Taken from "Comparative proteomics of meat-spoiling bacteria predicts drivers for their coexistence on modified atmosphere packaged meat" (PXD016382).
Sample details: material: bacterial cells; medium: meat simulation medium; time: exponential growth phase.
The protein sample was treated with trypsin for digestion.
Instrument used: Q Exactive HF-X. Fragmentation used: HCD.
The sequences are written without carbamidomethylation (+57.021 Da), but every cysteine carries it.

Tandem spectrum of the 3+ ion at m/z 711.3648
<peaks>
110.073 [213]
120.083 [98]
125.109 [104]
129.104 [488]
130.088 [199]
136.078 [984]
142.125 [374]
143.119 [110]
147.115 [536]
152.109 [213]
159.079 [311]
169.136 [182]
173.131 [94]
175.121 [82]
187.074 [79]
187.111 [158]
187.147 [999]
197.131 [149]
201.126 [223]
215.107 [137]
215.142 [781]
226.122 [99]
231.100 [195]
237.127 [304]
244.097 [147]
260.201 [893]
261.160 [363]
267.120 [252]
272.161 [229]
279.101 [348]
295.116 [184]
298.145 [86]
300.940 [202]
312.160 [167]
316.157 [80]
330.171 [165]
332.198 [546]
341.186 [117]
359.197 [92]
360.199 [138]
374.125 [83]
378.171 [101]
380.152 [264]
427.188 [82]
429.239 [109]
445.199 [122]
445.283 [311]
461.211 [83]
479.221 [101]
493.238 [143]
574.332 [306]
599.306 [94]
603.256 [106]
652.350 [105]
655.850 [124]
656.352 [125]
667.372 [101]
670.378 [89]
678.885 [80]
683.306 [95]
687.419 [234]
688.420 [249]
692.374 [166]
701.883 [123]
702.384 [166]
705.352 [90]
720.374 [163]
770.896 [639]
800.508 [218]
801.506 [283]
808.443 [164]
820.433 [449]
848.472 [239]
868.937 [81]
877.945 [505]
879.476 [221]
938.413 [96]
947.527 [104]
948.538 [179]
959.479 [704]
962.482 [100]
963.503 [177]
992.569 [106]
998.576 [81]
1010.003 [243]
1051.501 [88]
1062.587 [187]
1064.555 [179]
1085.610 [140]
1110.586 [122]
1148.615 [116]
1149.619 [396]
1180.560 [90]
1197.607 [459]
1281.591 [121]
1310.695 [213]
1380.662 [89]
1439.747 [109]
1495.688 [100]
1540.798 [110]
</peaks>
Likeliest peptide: LTYDVTEISFDRPGYDLK [99%]
Elemental formula: C97H146N22O32
Monoisotopic mass: 2131.0474 Da
Precursor error: +11.8 ppm
Share of listed intensity explained: 54%
Backbone bonds with an ion: 13 of 17
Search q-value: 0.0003
Stretches of unproven order: S9-F10, P13-D16
Peak assignments: 147.115 y1, 260.201 y2, 692.374 y6, 848.472 y7, 963.503 y8, 1197.607 y10, 599.306 y10(2+), 1310.695 y11, 655.850 y11(2+), 1439.747 y12, 720.374 y12(2+), 1540.798 y13, 770.896 y13(2+), 820.433 y14(2+), 877.945 y15(2+), 959.479 y16(2+), 1010.003 y17(2+), 215.142 b2, 493.238 b4, 129.104 y1-18, 130.088 y1-17, 868.937 y15-18(2+), 197.131 b2-18, 360.199 b3-18, 187.147 a2, 173.131 internal VT-28, 187.111 internal DV-28, 201.126 internal VT, 215.107 internal DV, 231.100 internal TE, 279.101 internal YD, 298.145 internal DVT-18, 316.157 internal DVT, 378.171 internal YDV, 380.152 internal TYD, 445.199 internal DVTE, 479.221 internal TYDV, 120.083 immonium F, 136.078 immonium Y, 656.352 y11(2+) M+1
Apparently also in the isolation window: LDTVIAGVYNISR/2 at m/z 710.91, with 175.121 y1, 330.171 b3, 429.239 b4, 652.350 y5, 808.443 y7, 879.476 y8, 992.569 y9